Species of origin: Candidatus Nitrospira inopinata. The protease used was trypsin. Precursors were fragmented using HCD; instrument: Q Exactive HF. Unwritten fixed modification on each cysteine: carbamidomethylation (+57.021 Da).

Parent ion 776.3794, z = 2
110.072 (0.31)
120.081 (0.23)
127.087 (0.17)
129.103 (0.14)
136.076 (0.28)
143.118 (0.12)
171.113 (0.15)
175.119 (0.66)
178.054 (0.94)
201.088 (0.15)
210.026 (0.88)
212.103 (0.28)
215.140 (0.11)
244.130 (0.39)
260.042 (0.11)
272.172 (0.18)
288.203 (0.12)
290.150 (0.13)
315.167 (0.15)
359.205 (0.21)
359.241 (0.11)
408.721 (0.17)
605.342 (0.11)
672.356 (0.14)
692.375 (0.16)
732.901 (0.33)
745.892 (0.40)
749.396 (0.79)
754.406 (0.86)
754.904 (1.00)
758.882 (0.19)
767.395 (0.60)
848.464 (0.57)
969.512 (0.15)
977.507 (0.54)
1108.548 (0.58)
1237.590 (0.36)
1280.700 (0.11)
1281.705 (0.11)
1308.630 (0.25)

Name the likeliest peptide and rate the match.
- SGVAEMEVGSFVSPR 99%

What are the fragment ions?
y1 = 175.119; y2 = 272.172; y3 = 359.205; y5 = 605.342; y6 = 692.375; y7 = 749.396; y8 = 848.464; y9 = 977.507; y10 = 1108.548; y11 = 1237.590; y12 = 1308.630; b3 = 244.130; b4 = 315.167; Imm-F = 120.081

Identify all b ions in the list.
b3 and b4.

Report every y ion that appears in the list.
y1, y2, y3, y5, y6, y7, y8, y9, y10, y11 and y12.